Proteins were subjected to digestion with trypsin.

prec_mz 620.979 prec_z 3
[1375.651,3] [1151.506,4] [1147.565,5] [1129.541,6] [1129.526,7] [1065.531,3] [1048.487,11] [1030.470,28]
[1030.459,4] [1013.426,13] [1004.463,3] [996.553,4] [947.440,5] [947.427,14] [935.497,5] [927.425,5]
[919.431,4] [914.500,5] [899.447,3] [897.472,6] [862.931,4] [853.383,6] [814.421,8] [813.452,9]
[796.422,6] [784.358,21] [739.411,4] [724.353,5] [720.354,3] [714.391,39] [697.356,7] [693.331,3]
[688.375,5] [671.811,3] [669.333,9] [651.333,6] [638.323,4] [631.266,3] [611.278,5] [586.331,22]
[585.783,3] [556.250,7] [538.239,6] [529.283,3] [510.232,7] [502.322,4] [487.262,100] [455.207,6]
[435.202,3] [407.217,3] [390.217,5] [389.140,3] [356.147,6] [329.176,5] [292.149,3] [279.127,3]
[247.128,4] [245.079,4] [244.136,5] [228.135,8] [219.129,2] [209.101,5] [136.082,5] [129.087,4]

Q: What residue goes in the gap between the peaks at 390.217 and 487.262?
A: The peaks are 97.045 apart, matching proline (P) with residue mass 97.053.

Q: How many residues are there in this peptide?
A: Length: 17 residues.

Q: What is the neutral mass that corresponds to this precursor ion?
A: 1859.915 Da, i.e. (m/z − 1.00728) × 3.

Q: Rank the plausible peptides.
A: AHM(+15.99)VTLDYTVQVPGTGR
Estimated confidence: confident

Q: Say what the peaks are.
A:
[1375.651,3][unknown] [1151.506,4][unknown] [1147.565,5][b10] [1129.541,6][b10-H2O] [1129.526,7][unknown] [1065.531,3][unknown] [1048.487,11][b9] [1030.470,28][b9-H2O]
[1030.459,4][unknown] [1013.426,13][unknown] [1004.463,3][unknown] [996.553,4][unknown] [947.440,5][unknown] [947.427,14][b8] [935.497,5][unknown] [927.425,5][unknown]
[919.431,4][a8] [914.500,5][y9] [899.447,3][unknown] [897.472,6][y9-NH3] [862.931,4][unknown] [853.383,6][unknown] [814.421,8][unknown] [813.452,9][y8]
[796.422,6][y8-NH3] [784.358,21][b7] [739.411,4][unknown] [724.353,5][unknown] [720.354,3][unknown] [714.391,39][y7] [697.356,7][y7-NH3] [693.331,3][unknown]
[688.375,5][unknown] [671.811,3][unknown] [669.333,9][b6] [651.333,6][b6-H2O] [638.323,4][unknown] [631.266,3][unknown] [611.278,5][unknown] [586.331,22][y6]
[585.783,3][unknown] [556.250,7][b5] [538.239,6][b5-H2O] [529.283,3][unknown] [510.232,7][unknown] [502.322,4][unknown] [487.262,100][y5] [455.207,6][b4]
[435.202,3][unknown] [407.217,3][unknown] [390.217,5][y4] [389.140,3][unknown] [356.147,6][unknown] [329.176,5][unknown] [292.149,3][unknown] [279.127,3][unknown]
[247.128,4][unknown] [245.079,4][unknown] [244.136,5][y5++] [228.135,8][internal VQ] [219.129,2][unknown] [209.101,5][b2] [136.082,5][unknown] [129.087,4][unknown]

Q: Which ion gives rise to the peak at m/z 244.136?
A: Peak m/z 244.136 -> y5++: the last 5 residues (PGTGR), charge 2+.

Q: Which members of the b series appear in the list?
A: b2, b4, b5, b6, b7, b8, b9 and b10.

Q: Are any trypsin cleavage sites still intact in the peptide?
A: Zero.

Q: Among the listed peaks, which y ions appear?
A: y4, y5, y6, y7, y8 and y9.